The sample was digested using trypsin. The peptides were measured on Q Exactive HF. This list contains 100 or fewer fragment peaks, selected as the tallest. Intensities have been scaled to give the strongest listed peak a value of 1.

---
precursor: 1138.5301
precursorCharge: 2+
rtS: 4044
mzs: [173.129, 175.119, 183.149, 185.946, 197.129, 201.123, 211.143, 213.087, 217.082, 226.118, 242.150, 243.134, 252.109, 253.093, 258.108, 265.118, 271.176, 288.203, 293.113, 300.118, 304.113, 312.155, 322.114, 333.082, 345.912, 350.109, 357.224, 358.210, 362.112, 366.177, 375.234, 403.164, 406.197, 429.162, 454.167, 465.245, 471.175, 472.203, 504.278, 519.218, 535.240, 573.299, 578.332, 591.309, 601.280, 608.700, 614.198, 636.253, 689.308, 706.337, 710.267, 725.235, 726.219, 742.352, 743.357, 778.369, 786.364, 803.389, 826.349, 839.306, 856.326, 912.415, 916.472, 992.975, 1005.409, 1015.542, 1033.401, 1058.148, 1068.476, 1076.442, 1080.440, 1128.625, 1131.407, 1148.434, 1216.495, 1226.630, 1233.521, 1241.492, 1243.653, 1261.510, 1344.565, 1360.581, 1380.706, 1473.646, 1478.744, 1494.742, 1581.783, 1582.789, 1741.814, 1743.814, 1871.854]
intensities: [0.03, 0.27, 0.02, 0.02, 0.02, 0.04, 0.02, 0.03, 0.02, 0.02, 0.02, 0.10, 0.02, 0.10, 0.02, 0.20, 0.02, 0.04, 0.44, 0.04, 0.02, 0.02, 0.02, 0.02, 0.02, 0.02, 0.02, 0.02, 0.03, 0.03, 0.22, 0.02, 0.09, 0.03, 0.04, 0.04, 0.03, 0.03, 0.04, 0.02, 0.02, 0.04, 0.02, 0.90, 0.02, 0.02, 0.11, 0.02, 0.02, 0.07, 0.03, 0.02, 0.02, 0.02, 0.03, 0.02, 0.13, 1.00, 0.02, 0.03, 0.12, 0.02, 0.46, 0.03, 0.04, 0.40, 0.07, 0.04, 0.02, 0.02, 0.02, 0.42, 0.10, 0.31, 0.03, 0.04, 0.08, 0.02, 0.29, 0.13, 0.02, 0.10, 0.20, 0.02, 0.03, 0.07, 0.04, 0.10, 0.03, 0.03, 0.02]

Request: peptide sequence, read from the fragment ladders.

Given a precursor m/z of 1138.5301 and a charge of 2+, the neutral mass equals 2275.046 Da.

The y-ion series, read from the C-terminus, with a start of 19.018 (water plus a proton):
y1 175.119: +156.101 = R
y2 288.203: +113.084 = L/I
y3 375.234: +87.031 = S
y4 504.278: +129.044 = E
y5 591.309: +87.031 = S
y6 706.337: +115.028 = D
y7 803.389: +97.052 = P
y8 916.472: +113.083 = L/I
y9 1015.542: +99.070 = V
y10 1128.625: +113.083 = L/I
y11 1243.653: +115.028 = D
y12 1380.706: +137.053 = H
y13 1494.742: +114.036 = N
y14 1581.783: +87.041 = S
y15 1741.814: +160.031 = C(+57.02)
Last y ion to whole peptide (MH+): 534.24 = an unresolved gap

In the b series, reading runs from the N-terminus and begins at a proton (1.007):
b2 293.113: +292.106 = possibly E + Y
b3 406.197: +113.084 = L/I
b4 535.240: +129.043 = E
b(n) 1033.401: +498.161 = an unresolved gap
b(n) 1148.434: +115.033 = D
b(n) 1261.510: +113.076 = L/I
b(n) 1360.581: +99.071 = V

So far the sequence reads {292.106}LEC[Carbamidomethyl]SNHDLVLPDSESLR, with masses in place of the unread parts. Each L may be isoleucine.

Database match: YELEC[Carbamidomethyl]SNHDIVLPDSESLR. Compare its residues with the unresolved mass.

Gap 292.106 -> YE (292.106)
Whole peptide: calculated 2275.043 Da, measured 2275.046.

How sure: 0.99
Fragment matches:
175.119: y(1)
288.203: y(2)
375.234: y(3)
504.278: y(4)
591.309: y(5)
706.337: y(6)
803.389: y(7)
916.472: y(8)
1015.542: y(9)
1128.625: y(10)
1243.653: y(11)
1380.706: y(12)
1494.742: y(13)
1581.783: y(14)
1741.814: y(15)
293.113: b(2)
406.197: b(3)
535.240: b(4)
1033.401: b(8)
1148.434: b(9)
1261.510: b(10)
1360.581: b(11)
271.176: y(2)-NH3
357.224: y(3)-H2O
358.210: y(3)-NH3
573.299: y(5)-H2O
689.308: y(6)-NH3
786.364: y(7)-NH3
1226.630: y(11)-NH3
1131.407: b(9)-NH3
265.118: a(2)
1005.409: a(8)
1233.521: a(10)
173.129: int(SL-CO)
183.149: int(LP-CO)
201.123: int(SL)
211.143: int(LP)
213.087: int(PD)
217.082: int(SE)
243.134: int(EL)
252.109: int(NH)
253.093: int(HD)
300.118: int(PDS)
304.113: int(SES)
362.112: int(C[Carbamidomethyl]SN)
366.177: int(HDI)
403.164: int(LEC[Carbamidomethyl])
429.162: int(PDSE)
454.167: int(SNHD)
465.245: int(HDIV)